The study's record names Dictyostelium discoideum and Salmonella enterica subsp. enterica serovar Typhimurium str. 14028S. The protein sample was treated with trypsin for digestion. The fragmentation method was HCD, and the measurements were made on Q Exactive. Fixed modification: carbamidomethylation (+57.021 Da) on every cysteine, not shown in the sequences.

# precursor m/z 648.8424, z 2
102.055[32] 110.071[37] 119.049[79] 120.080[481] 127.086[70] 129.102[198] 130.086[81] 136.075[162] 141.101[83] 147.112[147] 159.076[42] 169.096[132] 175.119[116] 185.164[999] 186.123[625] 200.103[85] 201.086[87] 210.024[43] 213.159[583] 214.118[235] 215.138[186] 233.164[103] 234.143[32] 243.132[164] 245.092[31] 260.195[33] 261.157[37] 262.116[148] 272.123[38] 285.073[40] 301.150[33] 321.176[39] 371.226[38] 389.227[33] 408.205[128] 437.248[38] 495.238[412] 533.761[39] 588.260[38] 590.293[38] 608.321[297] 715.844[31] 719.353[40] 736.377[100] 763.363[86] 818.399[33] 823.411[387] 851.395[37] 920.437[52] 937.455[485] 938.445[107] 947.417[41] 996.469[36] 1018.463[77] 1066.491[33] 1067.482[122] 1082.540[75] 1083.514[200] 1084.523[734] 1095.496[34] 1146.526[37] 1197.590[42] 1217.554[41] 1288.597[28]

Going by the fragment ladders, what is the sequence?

For the precursor at m/z 648.8424 in charge state 2+, the neutral mass is 1295.670 Da.

y ladder as read from the C-terminus, with water plus a proton (19.018) as the base:
y1 147.112: +128.094 = K
y2 234.143: +87.031 = S
y3 321.176: +87.033 = S
y4 408.205: +87.029 = S
y5 495.238: +87.033 = S
y6 608.321: +113.083 = L/I
y7 736.377: +128.056 = Q
y8 823.411: +87.034 = S
y9 937.455: +114.044 = N
y10 1084.523: +147.068 = F
How far from the last y ion to MH+? 212.15 = a gap, perhaps L/I + V

Result: {212.15}FNSQLSSSSK, incomplete where a mass is shown. L stands for leucine or isoleucine, which have the same mass.

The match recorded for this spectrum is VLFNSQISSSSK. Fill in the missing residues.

212.15 = VL (calculated 212.152)
The peptide's calculated mass is 1295.672 Da.

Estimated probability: 99%
Explained peaks:
120.080  immonium F
129.102  y1-H2O+
130.086  y1-NH3+
147.112  y1+
185.164  a2+
213.159  b2+
233.164  int. LF-CO
234.143  y2+
261.157  int. LF
262.116  int. FN
321.176  y3+
408.205  y4+
495.238  y5+
533.761  y10-H2O++
590.293  y11-H2O++
608.321  y6+
719.353  y7-NH3+
736.377  y7+
823.411  y8+
920.437  y9-NH3+
937.455  y9+
1067.482  y10-NH3+
1084.523  y10+